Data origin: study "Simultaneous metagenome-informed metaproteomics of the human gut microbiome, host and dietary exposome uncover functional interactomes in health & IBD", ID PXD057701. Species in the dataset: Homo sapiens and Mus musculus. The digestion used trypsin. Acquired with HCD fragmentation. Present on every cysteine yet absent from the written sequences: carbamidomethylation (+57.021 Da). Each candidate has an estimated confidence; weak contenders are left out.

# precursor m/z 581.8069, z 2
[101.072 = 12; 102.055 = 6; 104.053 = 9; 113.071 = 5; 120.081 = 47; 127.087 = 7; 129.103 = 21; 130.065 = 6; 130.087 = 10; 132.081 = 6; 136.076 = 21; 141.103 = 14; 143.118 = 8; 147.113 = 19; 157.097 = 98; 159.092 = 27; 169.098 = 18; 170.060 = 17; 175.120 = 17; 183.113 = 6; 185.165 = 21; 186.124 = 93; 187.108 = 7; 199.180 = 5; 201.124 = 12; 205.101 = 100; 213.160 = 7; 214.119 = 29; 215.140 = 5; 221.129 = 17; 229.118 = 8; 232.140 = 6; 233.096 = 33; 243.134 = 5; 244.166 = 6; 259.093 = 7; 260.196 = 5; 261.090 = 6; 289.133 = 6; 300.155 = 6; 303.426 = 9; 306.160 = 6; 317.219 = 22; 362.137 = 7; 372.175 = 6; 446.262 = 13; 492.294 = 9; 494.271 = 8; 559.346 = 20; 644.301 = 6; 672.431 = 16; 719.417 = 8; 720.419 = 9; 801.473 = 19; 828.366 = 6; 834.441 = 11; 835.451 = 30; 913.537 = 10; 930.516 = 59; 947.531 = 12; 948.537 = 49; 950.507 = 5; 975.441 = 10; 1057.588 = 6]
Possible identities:
1. TMEEILEGLK	99%
Calculated monoisotopic mass: 1161.5951 Da
Precursor mass error: +3.5 ppm
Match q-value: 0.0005
Species: Mus musculus
Neutral mass: 1161.599 Da
Order not fixed by the main ion series: T1-M2
Fragment annotation: imm(E) 102.055 | imm(M) 104.053 | y1-H2O 129.103 | y1-NH3 130.087 | y1 147.113 | a2 205.101 | b2 233.096 | y2 260.196 | LEG internal 300.155 | y3 317.219 | b3 362.137 | EEI internal 372.175 | y4 446.262 | y5 559.346 | y6 672.431 | y7 801.473 | y8 930.516